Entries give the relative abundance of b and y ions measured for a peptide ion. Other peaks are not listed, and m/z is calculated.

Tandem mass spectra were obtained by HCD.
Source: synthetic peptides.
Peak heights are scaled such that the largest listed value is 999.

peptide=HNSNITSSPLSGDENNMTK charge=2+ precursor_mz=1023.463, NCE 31
252.109|999 "b2"
1205.547|650 "y11"
566.268|490 "b5"
1480.658|454 "y14"
736.329|367 "y6"
995.410|301 "y9"
453.184|272 "b4"
1379.611|261 "y13"
841.380|259 "b8"
248.160|249 "y2"
1292.579|212 "y12"
908.378|207 "y8"
339.141|166 "b3"
379.201|134 "y3"
754.348|131 "b7"
667.316|125 "b6"
607.287|111 "y5"
147.113|103 "y1"
1794.817|93 "y17"
1051.517|87 "b10"
1310.597|85 "b13"
1593.742|85 "y15"
834.366|76 "b16++"
851.356|74 "y7"
493.244|54 "y4"

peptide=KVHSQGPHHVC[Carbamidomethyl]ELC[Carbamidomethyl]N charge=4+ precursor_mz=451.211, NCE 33
133.061|999 "y1"
698.831|953 "b12++"
466.223|386 "b12+++"
554.294|327 "b10++"
634.309|313 "b11++"
504.760|256 "b9++"
423.209|229 "b11+++"
755.373|163 "b13++"
436.230|162 "b8++"
293.091|91 "y2"
365.230|66 "b3"
503.918|54 "b13+++"
871.453|51 "b8"
369.865|40 "b10+++"
228.171|28 "b2"
336.842|20 "b9+++"
637.342|20 "b6"
1008.512|19 "b9"
1107.581|13 "b10"
452.262|9 "b4"
319.174|6 "b6++"

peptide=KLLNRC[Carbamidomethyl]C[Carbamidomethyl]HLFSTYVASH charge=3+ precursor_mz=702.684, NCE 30
156.077|999 "y1"
598.313|346 "b9++"
541.771|243 "b8++"
243.109|239 "y2"
847.419|151 "b13++"
314.146|150 "y3"
671.847|147 "b10++"
911.426|132 "y8"
896.953|127 "b14++"
932.471|114 "b15++"
764.357|111 "y7"
975.987|84 "b16++"
765.887|76 "b12++"
576.278|55 "y5"
413.214|39 "y4"
989.475|39 "y16++"
1082.535|36 "b8"
876.391|32 "y14++"
677.325|32 "y6"
1024.510|30 "y9"
242.186|22 "b2"
581.288|21 "y10++"
945.476|20 "b7"
473.241|14 "b7++"

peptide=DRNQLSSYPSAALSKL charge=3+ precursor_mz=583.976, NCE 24
393.740|999 "y8++"
786.472|971 "y8"
964.448|416 "b8"
801.385|313 "b7"
132.102|190 "y1"
689.419|146 "y7"
514.237|128 "b4"
482.728|126 "b8++"
475.271|115 "y9++"
531.350|109 "y5"
627.321|100 "b5"
602.387|83 "y6"
460.313|75 "y4"
714.353|71 "b6"
949.535|61 "y9"
260.197|59 "y2"
347.229|58 "y3"
314.164|49 "b5++"
1036.567|43 "y10"
401.196|42 "b7++"
1123.599|40 "y11"
357.680|39 "b6++"
809.913|37 "b15++"
745.865|30 "b14++"

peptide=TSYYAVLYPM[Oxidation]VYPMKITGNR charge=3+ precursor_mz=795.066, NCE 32
711.865|999 "y12++"
916.503|530 "y8"
793.397|286 "y13++"
1079.567|245 "y9"
1422.723|162 "y12"
849.939|148 "y14++"
352.150|131 "b3"
1178.635|115 "y10"
899.473|96 "y15++"
663.339|91 "y11++"
189.087|84 "b2"
934.992|82 "y16++"
447.231|39 "y4"
458.755|36 "y8++"
175.119|34 "y1"
1016.523|33 "y17++"
586.251|32 "b5"
1325.670|28 "y11"
560.315|28 "y5"

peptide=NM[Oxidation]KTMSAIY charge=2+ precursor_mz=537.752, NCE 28
780.338|999 "b7"
182.081|875 "y1"
893.422|267 "b8"
295.165|248 "y2"
390.673|227 "b7++"
262.086|91 "b2"
813.417|89 "y7"
447.215|68 "b8++"
709.301|61 "b6"
622.269|44 "b5"
491.228|36 "b4"
390.181|27 "b3"
355.154|17 "b6++"

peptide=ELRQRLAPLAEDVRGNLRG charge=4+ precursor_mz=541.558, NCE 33
386.233|999 "y7++"
696.883|604 "b12++"
648.855|74 "y12++"
516.289|36 "y5"
639.370|35 "b11++"
527.294|22 "b4"
574.849|20 "b10++"
543.786|18 "y10++"
600.328|18 "y11++"
443.746|16 "y8++"
342.201|15 "b5++"
539.330|12 "b9++"
434.262|12 "b7++"
684.373|12 "y13++"
432.905|11 "y12+++"
740.915|10 "y14++"
588.999|10 "y16+++"
607.003|8 "b16+++"
336.699|8 "y6++"
549.981|6 "b14+++"
644.697|5 "b17+++"
399.235|4 "b3"
459.267|3 "y4"

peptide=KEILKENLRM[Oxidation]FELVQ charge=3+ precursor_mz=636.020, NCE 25
880.492|999 "b14++"
636.361|917 "b10++"
147.076|733 "y1"
830.958|721 "b13++"
774.416|171 "b12++"
246.145|157 "y2"
889.479|43 "y14++"
635.340|37 "y5"
824.958|20 "y13++"
709.895|20 "b11++"
484.313|14 "b4"
371.229|10 "b3"
359.229|9 "y3"
612.408|8 "b5"
258.145|6 "b2"
768.416|6 "y12++"
741.451|5 "b6"
562.843|4 "b9++"
488.271|3 "y4"

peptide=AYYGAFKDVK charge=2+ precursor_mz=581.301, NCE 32
927.493|999 "y8"
764.430|997 "y7"
464.250|711 "y8++"
235.108|646 "b2"
246.181|470 "y2"
147.113|350 "y1"
916.420|286 "b8"
636.372|234 "y5"
545.782|202 "y9++"
707.409|200 "y6"
489.303|161 "y4"
361.208|146 "y3"
382.719|93 "y7++"
1015.488|71 "b9"
455.193|57 "b4"
398.171|52 "b3"
526.230|49 "b5"
354.208|36 "y6++"
1090.557|34 "y9"
673.298|27 "b6"
801.393|16 "b7"

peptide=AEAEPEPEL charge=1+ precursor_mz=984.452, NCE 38
358.197|999 "y3"
201.087|746 "b2"
272.124|304 "b3"
261.145|127 "y2"
401.167|57 "b4"
498.219|29 "b5"
584.293|27 "y5"
487.240|17 "y4"
132.102|14 "y1"
627.262|11 "b6"